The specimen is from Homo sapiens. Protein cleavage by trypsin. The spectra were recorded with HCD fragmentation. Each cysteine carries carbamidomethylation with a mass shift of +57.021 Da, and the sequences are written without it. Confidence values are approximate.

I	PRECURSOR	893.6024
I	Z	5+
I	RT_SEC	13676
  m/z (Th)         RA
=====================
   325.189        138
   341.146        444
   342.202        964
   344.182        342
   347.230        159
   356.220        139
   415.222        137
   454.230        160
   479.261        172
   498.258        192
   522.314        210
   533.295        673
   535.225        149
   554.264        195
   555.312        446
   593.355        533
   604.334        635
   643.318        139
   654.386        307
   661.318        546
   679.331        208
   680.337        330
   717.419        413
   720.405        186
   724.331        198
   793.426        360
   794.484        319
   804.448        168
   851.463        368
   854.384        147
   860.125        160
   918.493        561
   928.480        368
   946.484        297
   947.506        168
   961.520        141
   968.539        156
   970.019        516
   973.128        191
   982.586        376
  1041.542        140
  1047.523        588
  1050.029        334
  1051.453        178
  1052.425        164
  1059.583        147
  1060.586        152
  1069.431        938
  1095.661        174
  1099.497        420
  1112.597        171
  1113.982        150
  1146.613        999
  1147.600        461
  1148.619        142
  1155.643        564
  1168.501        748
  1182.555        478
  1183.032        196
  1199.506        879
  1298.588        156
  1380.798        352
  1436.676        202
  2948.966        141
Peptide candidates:
* NQNVHMESEVYDTPENIVHGSGSQLFDHVAECLGDFMEK via the M+1 peak | possible, 60%
Annotated peaks:
| m/z | ion |
|---|---|
| 554.264 | y4 |
| 1199.506 | y10 |
| 1298.588 | y11 |
| 1113.982 | y20^2 |
| 724.331 | b6 |
| 1069.431 | b9 |
| 535.225 | b9^2 |
| 1168.501 | b10 |
| 1052.425 | b9-NH3 |